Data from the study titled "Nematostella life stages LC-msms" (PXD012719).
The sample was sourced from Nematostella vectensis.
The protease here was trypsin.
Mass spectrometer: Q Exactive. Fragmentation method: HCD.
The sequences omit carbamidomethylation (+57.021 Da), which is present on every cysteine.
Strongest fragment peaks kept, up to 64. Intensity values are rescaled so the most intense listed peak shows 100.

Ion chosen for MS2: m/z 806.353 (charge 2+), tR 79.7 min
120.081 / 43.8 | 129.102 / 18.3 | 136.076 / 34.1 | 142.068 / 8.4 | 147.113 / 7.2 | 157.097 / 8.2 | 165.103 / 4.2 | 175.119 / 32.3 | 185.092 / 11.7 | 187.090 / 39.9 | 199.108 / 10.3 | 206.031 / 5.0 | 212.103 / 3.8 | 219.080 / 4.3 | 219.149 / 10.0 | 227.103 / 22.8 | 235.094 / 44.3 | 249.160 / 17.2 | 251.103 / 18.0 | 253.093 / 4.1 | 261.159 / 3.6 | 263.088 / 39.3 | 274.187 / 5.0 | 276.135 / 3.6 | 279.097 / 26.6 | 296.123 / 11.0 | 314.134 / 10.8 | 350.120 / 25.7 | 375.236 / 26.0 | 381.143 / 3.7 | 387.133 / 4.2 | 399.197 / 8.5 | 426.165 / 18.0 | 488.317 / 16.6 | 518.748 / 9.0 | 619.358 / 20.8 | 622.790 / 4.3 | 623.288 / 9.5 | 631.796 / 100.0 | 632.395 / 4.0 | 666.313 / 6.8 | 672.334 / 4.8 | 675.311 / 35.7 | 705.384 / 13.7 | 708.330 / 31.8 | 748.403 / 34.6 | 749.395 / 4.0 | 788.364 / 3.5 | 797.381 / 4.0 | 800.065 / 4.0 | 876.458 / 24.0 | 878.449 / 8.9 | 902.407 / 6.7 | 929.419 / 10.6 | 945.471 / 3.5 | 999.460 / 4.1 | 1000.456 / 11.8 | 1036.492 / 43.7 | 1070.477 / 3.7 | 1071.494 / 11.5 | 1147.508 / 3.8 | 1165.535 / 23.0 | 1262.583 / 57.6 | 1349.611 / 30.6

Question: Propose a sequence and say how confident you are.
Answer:
* MMSPECQEMLTVR [almost certain]

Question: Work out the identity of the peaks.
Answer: 175.119 y1, 274.187 y2, 375.236 y3, 488.317 y4, 619.358 y5, 748.403 y6, 876.458 y7, 1036.492 y8, 518.748 y8²⁺, 1165.535 y9, 1262.583 y10, 631.796 y10²⁺, 1349.611 y11, 675.311 y11²⁺, 263.088 b2, 350.120 b3, 622.790 y10-H2O²⁺, 623.288 y10-NH3²⁺, 666.313 y11-H2O²⁺, 235.094 a2, 157.097 internal SP-CO, 185.092 internal SP, 199.108 internal PE-CO, 219.080 internal MS, 227.103 internal PE, 296.123 internal SPE-H2O, 314.134 internal SPE, 387.133 internal PEC